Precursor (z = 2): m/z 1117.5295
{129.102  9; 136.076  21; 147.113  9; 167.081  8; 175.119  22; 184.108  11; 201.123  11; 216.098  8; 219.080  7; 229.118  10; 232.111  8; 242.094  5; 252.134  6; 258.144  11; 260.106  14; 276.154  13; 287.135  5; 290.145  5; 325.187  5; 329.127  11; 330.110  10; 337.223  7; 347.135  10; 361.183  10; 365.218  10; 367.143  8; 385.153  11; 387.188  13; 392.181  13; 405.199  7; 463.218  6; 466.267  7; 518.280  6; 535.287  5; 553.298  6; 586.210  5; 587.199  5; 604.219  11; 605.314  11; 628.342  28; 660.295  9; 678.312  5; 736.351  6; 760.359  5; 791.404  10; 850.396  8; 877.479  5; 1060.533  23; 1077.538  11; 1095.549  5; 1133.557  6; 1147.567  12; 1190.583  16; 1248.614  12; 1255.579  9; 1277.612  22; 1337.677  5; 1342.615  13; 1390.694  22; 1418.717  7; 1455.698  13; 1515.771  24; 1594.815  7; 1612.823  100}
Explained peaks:
mz,ion
147.113,y1
276.154,y2
405.199,y3
518.280,y4
605.314,y5
736.351,y6
850.396,y7
1060.533,y9
1147.567,y10
1248.614,y11
1418.717,y13
1515.771,y14
1612.823,y15
260.106,b2
347.135,b3
129.102,y1-H2O
258.144,y2-H2O
387.188,y3-H2O
1594.815,y15-H2O
242.094,b2-H2O
329.127,b3-H2O
330.110,b3-NH3
604.219,b6-H2O
232.111,a2
201.123,SI internal
219.080,MS internal
252.134,PPG internal
325.187,PLN internal
365.218,PPGL internal
466.267,PPGLT internal
553.298,PPGLTS internal
Top hit: QMSMGSPPGLTSPLNMSIEEK [99%]
PTMs: none | Molecular formula: C93H156N24O33S3 | Theoretical neutral mass: 2233.0429 Da | Mass error: +0.7 ppm | Matched intensity: 54% | Bond coverage: 15 of 20 | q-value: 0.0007 | Measured neutral mass: 2233.044 Da | Order taken from the database: Q1-M2, M4-S6, G9-L10, P13-L14

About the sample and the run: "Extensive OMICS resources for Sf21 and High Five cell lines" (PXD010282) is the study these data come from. The study's record names Spodoptera frugiperda and Trichoplusia ni. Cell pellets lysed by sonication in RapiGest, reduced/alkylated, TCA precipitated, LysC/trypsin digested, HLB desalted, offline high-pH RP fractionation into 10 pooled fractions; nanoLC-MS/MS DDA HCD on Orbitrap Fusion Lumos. Conditions of this sample: strain: Sf21; material: cells; extract: tryptic peptides, high pH reversed-phase prefractionated; method: MaxQuant Andromeda peak list, HCD FTMS. For digestion, trypsin was used. The software merged each recognised isotope cluster into one peak at charge 1.